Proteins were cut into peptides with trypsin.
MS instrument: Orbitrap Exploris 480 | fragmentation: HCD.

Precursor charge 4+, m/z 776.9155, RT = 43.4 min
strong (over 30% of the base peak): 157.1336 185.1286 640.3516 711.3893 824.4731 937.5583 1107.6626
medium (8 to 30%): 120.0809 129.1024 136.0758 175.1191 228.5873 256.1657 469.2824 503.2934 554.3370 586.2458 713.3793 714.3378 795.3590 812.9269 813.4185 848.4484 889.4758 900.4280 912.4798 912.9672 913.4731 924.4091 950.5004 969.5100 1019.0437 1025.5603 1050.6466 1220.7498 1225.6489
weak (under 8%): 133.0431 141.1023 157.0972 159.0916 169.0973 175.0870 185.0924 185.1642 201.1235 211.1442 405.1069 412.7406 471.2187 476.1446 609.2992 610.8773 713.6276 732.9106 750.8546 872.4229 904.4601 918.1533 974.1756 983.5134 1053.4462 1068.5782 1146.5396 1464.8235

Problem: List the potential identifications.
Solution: IAAPSGSAADKVVIEAC[Carbamidomethyl]DELGIILAHTNLR
Assignment confidence: very strong

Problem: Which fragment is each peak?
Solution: 175.1191 = y1, 503.2934 = y4, 640.3516 = y5, 711.3893 = y6, 824.4731 = y7, 412.7406 = y7(2+), 937.5583 = y8, 469.2824 = y8(2+), 1050.6466 = y9, 1107.6626 = y10, 554.3370 = y10(2+), 1220.7498 = y11, 610.8773 = y11(2+), 1464.8235 = y13, 732.9106 = y13(2+), 812.9269 = y14(2+), 848.4484 = y15(2+), 912.9672 = y16(2+), 1019.0437 = y18(2+), 1225.6489 = y22(2+), 918.1533 = y26(3+), 950.5004 = y27(3+), 974.1756 = y28(3+), 185.1286 = b2, 256.1657 = b3, 1068.5782 = b12, 904.4601 = y16-NH3(2+), 157.1336 = a2, 141.1023 = int AP-CO, 157.0972 = int PS-CO, 169.0973 = int AP, 185.0924 = int PS, 405.1069 = int C[Carbamidomethyl]DE, 471.2187 = int PSGSAA, 476.1446 = int EAC[Carbamidomethyl]D, 133.0431 = immonium C(cam), 913.4731 = y16(2+)+i

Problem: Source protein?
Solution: Bifunctional purine biosynthesis protein ATIC (ATIC, P31939), residues 559 to 588.